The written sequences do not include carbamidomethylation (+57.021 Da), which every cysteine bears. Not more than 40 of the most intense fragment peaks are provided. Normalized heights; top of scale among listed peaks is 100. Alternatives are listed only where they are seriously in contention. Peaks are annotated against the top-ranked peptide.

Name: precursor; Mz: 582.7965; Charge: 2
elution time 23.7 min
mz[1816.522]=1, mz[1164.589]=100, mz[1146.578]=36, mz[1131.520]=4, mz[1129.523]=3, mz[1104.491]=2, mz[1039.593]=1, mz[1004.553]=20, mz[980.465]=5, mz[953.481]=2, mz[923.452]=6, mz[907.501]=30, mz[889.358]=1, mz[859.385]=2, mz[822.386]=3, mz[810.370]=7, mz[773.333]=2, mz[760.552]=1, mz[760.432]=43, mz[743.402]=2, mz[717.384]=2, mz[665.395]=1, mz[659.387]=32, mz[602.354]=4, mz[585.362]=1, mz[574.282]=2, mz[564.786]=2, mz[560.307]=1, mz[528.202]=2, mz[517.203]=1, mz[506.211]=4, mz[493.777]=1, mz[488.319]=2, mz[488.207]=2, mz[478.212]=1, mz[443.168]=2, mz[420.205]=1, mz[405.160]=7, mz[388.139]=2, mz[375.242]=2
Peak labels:
* 488.319 = y4
* 659.387 = y6 +GN
* 760.432 = y7 +T
* 907.501 = y8 +F
* 1004.553 = y9 +P
* 405.160 = b3 +CPF
* 506.211 = b4 +T
* 743.402 = y7-NH3
* 493.777 = y9-H2O++
* 773.333 = b7-NH3
* 859.385 = b8-H2O
* 478.212 = a4
* 574.282 = parent-NH3++
* 1164.589 = parent
Candidate peptides:
#1 CPFTGNISIR (0.99)
Calculated monoisotopic mass: 1163.5757 Da; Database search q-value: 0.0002; Protein match: Thioredoxin (AM588_10006093, A0A0W8DJF3); Measured neutral mass: 1163.578 Da; Order taken from the database: G5-N6, I7-R10

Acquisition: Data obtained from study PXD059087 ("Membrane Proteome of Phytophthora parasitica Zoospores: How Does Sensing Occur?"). Origin (species): Phytophthora nicotianae. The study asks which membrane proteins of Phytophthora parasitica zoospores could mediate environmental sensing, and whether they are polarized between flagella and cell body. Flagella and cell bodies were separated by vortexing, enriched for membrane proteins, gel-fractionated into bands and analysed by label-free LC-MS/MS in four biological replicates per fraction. Flagella and cell bodies separated, membrane proteins enriched (Mem-PER kit), SDS-PAGE gel bands trypsin-digested, C18 desalted; nanoElute C18 Aurora column, timsTOF Pro, positive DDA-PASEF, PEAKS label-free quantification. The sample: material: zoospore flagella membrane fraction; time: zoospore stage; medium: V8 liquid medium, then 2% water agar for 7 days, zoospores released in water; extract: membrane-enriched (Mem-PER), SDS-PAGE gel band in-gel tryptic digest. Digestion protease: trypsin. Note that the instrument was timsTOF Pro.